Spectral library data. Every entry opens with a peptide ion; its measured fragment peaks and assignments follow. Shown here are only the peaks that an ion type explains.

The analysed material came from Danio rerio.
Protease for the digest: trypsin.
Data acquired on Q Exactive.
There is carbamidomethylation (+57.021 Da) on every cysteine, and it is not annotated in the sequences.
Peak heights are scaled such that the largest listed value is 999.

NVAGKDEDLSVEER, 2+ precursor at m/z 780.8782
175.118 209 y1
186.123 999 a2
201.122 70 int(LS)
214.118 580 b2
257.159 128 a3
268.129 69 b3-NH3
285.156 207 b3
304.161 220 y2
372.189 78 int(AGKD)
433.204 89 y3
610.292 128 y10++
619.303 216 y5
638.803 187 y11++
674.321 578 y12++
723.855 84 y13++
732.387 423 y6
771.876 72 prec-H2O++
772.363 153 prec-NH3++
847.412 234 y7
976.456 302 y8
1091.482 717 y9
1219.575 161 y10
1276.598 561 y11
1347.635 584 y12
Certainty: 99%

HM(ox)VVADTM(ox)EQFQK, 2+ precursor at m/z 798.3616
110.071 999 immonium H
120.080 196 immonium F
129.102 565 y1-H2O
130.086 211 y1-NH3
147.112 341 y1
221.103 463 b2-CH4SO
257.157 133 y2-H2O
258.145 267 y2-NH3
275.168 164 y2
285.101 618 b2
320.169 254 b3-CH4SO
346.177 120 int(M(ox)VV)
384.166 154 b3
422.234 194 y3
483.235 176 b4
554.276 102 b5
605.295 124 b6-CH4SO
669.295 186 b6
789.356 131 prec-H2O++
789.850 181 prec-NH3++
863.413 106 y7-CH4SO
927.410 192 y7
978.441 111 y8-CH4SO
1042.433 148 y8
1049.478 217 y9-CH4SO
1110.475 125 b10-CH4SO
1113.475 187 y9
1212.535 190 y10
1311.595 201 y11
Certainty: 99%

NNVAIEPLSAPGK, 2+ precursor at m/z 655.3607
102.055 75 immonium E
129.102 361 y1-H2O
130.086 178 y1-NH3
147.112 288 y1
157.133 88 int(AI-CO)
183.112 69 int(LS-H2O)
183.149 115 int(PL-CO)
185.129 78 int(AI)
201.099 97 a2
201.123 149 int(LS)
204.134 65 y2
211.143 73 int(PL)
212.066 245 b2-NH3
229.093 999 b2
301.186 598 y3
311.134 167 b3-NH3
328.160 514 b3
372.224 127 y4
382.170 110 b4-NH3
399.197 126 b4
459.256 116 y5
669.391 437 y7
780.425 84 y8-H2O
798.435 184 y8
911.520 205 y9
982.553 307 y10
Certainty: 99%

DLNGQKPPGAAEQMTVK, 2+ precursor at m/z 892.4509
129.102 309 y1-H2O
130.086 79 y1-NH3
147.112 127 y1
172.071 44 int(NG)
201.124 118 a2
226.119 64 int(PGA)
229.119 118 b2
246.181 56 y2
300.129 106 int(NGQ)
343.160 70 b3
400.184 112 b4
417.206 59 b8-NH3++
478.269 62 y4
511.211 45 b5-NH3
528.239 68 b5
564.789 46 y11++
653.813 42 b13++
735.366 58 y6
883.932 88 prec-NH3++
934.467 83 y9
1031.510 123 y10
1110.570 73 y11-H2O
1111.548 44 y11-NH3
1128.571 999 y11
1178.576 47 b12
1256.664 88 y12
1306.643 51 b13
Certainty: 99%